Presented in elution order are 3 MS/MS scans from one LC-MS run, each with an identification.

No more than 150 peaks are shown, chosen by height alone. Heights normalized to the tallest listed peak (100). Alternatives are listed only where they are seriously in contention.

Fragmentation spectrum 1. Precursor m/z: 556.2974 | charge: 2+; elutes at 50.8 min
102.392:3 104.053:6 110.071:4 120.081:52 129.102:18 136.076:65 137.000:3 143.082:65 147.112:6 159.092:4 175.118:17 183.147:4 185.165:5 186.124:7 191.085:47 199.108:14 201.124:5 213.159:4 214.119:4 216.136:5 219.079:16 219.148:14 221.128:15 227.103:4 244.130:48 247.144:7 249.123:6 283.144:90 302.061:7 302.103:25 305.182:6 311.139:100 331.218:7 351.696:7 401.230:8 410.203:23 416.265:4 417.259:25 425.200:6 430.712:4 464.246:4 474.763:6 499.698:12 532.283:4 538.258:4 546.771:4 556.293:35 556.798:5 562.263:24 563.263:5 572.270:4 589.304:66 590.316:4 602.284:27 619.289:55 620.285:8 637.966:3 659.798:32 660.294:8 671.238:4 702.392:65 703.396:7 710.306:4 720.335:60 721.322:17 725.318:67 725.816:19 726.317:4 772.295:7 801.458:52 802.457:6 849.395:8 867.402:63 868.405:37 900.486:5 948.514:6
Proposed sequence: YFVLGDNRK
Assignment confidence: 0.99
Molecular formula: C51H78N14O14 | Theoretical neutral mass: 1110.5822 Da | Intensity explained: 45% | Bond coverage: 7 of 8
Peak annotations:
ion	m/z
immonium F	120.081
y1-H2O	129.102
immonium Y	136.076
y1	147.112
int(VL-CO)	185.165
int(VL)	213.159
int(FV-CO)	219.148
int(FV)	247.144
a2	283.144
b2	311.139
y6++	351.696
y7++	401.230
b3	410.203
y3	417.259
y8++	474.763
y4	532.283
p++	556.293
p++ iso1	556.798
y5-NH3	572.270
y5	589.304
y6	702.392
y6 iso1	703.396
y7	801.458
y7 iso1	802.457
y8	948.514

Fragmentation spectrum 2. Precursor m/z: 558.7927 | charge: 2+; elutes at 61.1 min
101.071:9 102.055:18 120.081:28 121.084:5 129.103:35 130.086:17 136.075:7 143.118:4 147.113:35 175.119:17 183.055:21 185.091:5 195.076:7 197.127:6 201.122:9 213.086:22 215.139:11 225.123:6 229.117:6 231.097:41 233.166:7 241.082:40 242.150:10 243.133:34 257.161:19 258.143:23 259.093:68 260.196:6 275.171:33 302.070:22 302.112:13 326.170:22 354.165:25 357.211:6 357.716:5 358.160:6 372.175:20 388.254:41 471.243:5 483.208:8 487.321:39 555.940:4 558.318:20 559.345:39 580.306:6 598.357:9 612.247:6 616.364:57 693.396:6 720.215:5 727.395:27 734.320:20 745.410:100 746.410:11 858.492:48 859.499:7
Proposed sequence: EEIEEVLQK
Assignment confidence: 0.99
Molecular formula: C48H81N11O19 | Theoretical neutral mass: 1115.5710 Da | Intensity explained: 73% | Bond coverage: 7 of 8 | Organism: Liquorilactobacillus hordei
Peak annotations:
ion	m/z
immonium Q	101.071
a1	102.055
y1-H2O	129.103
y1-NH3	130.086
y1	147.113
int(EV-CO)	201.122
int(EI-CO)	215.139
int(EI-H2O)	225.123
int(EV)	229.117
a2	231.097
b2-H2O	241.082
int(LQ)	242.150
int(EI)	243.133
y2-H2O	257.161
y2-NH3	258.143
b2	259.093
y2	275.171
b3-H2O	354.165
int(EEV)	358.160
b3	372.175
y3	388.254
int(IEEV)	471.243
b4-H2O	483.208
y4	487.321
y5-H2O	598.357
b5-H2O	612.247
y5	616.364
y6-H2O	727.395
y6	745.410
y6 iso1	746.410
y7	858.492
y7 iso1	859.499

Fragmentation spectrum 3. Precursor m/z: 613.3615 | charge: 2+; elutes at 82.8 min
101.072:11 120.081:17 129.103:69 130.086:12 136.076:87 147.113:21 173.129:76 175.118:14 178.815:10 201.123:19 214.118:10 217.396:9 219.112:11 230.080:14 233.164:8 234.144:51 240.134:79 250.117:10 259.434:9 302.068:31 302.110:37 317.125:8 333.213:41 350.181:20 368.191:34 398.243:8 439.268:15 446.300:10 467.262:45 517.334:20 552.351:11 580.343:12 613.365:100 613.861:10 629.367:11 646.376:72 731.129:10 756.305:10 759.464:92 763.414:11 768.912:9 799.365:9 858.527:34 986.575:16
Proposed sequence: (pyro)-QKQVIEAIVSK
Assignment confidence: 0.99
Molecular formula: C55H96N14O17 | Theoretical neutral mass: 1224.7078 Da | Intensity explained: 64% | Bond coverage: 9 of 10 | Organism: Liquorilactobacillus hordei
Peak annotations:
ion	m/z
immonium Q	101.072
y1-H2O	129.103
y1-NH3	130.086
y1	147.113
y2	234.144
b2	240.134
y3	333.213
b3-H2O	350.181
b3	368.191
a4	439.268
y4	446.300
b4	467.262
y5	517.334
a5	552.351
b5	580.343
p++	613.365
p++ iso1	613.861
y6	646.376
y7	759.464
y8	858.527
y9	986.575

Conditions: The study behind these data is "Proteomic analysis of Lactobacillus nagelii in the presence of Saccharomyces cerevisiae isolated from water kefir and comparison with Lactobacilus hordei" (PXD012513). Label-free proteomics of water kefir lactic acid bacteria (Lactobacillus nagelii and Lactobacillus hordei) grown alone or in co-culture with Saccharomyces cerevisiae, to predict metabolic exchange between bacteria and yeast. Cultures were grown in water kefir medium for 10 h in triplicate; this dataset holds a single-culture L. hordei run. The sample: organism: Liquorilactobacillus hordei; strain: TMW 1.1822; material: whole culture cells; treatment: none (single culture); time: 10 hour; medium: water kefir medium. Enzymatic digestion was performed using trypsin. Fragmentation by HCD; spectra measured on Q Exactive HF.